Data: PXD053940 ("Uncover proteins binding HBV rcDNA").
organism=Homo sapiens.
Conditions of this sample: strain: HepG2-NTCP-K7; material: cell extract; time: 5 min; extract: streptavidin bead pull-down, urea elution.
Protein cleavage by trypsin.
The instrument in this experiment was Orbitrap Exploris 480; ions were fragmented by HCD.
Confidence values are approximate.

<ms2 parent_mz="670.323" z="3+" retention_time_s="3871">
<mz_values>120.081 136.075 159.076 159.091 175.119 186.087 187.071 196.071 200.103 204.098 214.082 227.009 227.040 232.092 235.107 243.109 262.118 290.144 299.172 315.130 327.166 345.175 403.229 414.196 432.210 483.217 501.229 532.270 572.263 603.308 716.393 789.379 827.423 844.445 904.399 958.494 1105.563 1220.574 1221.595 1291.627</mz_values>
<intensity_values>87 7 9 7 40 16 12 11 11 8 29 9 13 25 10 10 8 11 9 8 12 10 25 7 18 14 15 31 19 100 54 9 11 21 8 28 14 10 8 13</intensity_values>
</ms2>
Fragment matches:
- 120.081: immonium F
- 159.076: internal SA
- 175.119: y1+
- 187.071: internal AD
- 200.103: internal AQ
- 204.098: a2+
- 214.082: b2-H2O+
- 232.092: b2+
- 243.109: internal NQ
- 262.118: internal FN
- 290.144: y2+
- 315.130: internal QAD
- 327.166: b3-H2O+
- 345.175: b3+
- 403.229: y3+
- 414.196: b4-H2O+
- 432.210: b4+
- 501.229: b5-H2O+
- 532.270: y4+
- 572.263: b6-H2O+
- 603.308: y5+
- 716.393: y6+
- 789.379: b8+
- 827.423: y7-NH3+
- 844.445: y7+
- 904.399: b9+
- 958.494: y8+
- 1105.563: y9+
- 1291.627: y11+
Matches:
  [Carbamidomethyl]-SSLSSAQADFNQLAELDR (0.70)
Observed mass: 2007.947 Da